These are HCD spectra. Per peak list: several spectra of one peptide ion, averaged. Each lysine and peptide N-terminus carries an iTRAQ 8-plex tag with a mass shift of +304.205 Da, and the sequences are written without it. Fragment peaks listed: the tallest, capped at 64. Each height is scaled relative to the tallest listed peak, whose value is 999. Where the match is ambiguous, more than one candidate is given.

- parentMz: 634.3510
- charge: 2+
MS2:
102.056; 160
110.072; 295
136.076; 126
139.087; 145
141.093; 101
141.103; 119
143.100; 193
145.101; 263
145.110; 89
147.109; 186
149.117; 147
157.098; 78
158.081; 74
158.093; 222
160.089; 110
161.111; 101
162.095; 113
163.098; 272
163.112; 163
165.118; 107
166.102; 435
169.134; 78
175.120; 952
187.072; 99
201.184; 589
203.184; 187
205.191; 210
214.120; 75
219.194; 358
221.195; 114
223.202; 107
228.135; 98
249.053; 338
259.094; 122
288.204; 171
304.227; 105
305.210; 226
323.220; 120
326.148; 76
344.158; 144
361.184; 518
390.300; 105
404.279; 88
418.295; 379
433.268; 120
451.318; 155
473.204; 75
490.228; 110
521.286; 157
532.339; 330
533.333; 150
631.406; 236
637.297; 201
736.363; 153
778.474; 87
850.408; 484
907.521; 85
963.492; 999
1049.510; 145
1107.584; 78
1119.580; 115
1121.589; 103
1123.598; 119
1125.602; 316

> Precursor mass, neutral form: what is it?
1266.687 Da, found by subtracting 1.00728 from the m/z and multiplying the difference by 2.

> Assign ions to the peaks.
175.120 is y1; 361.184 is y3; 850.408 is y7; 418.295 is b1; 532.339 is b2; 631.406 is b3; 305.210 is whole tag; 158.093 is y1-NH3; 637.297 is y5; 102.056 is immonium E; 736.363 is y6; 533.333 is b2 M+1; 344.158 is y3-NH3; 490.228 is y4; 390.300 is a1; 778.474 is b4; 907.521 is b5; 473.204 is y4-NH3

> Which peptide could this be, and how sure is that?
* LNVFEGER (99%)

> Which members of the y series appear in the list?
y1, y3, y4, y5, y6 and y7.

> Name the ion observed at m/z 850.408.
m/z 850.408, ion y7, the last 7 residues (NVFEGER), charge 1+.

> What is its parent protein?
DNA-directed RNA polymerase subunit beta' (rpoC, P0A8T7), residues 1196 to 1203.